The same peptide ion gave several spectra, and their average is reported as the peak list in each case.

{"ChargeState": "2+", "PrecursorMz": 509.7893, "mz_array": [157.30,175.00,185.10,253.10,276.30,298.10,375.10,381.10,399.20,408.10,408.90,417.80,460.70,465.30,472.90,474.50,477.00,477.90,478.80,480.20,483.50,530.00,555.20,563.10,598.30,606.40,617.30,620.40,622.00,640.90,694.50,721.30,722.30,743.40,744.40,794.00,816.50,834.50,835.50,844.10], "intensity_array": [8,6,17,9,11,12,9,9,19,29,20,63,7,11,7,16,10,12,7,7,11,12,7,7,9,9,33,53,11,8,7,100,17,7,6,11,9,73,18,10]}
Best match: ALLTMNVTR
How sure: 0.99
Elemental formula: C43H79N13O13S
Calculated mass: 1017.5641 Da
Matched intensity: 62%
Bond coverage: 7 of 8
Protein: mRNA export factor elf1 (elf1, O14134)
Residues: 531-539
Order not shown by the fragments: M5-N6
Fragment assignments: 175.00 y1 +R; 276.30 y2 +T; 375.10 y3 +V; 620.40 y5 +MN; 721.30 y6 +T; 834.50 y7 +L; 417.80 y7(2+); 474.50 y8(2+) +L; 185.10 b2 +AL; 298.10 b3 +L; 399.20 b4 +T; 743.40 b7 +MNV; 381.10 b4-H2O; 816.50 a8 or y7-H2O; 722.30 y6 M+1; 835.50 y7 M+1

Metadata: Taxon: Schizosaccharomyces pombe. The spectra were recorded with CID fragmentation. Fragment masses are of low resolution, good to about 0.5 m/z.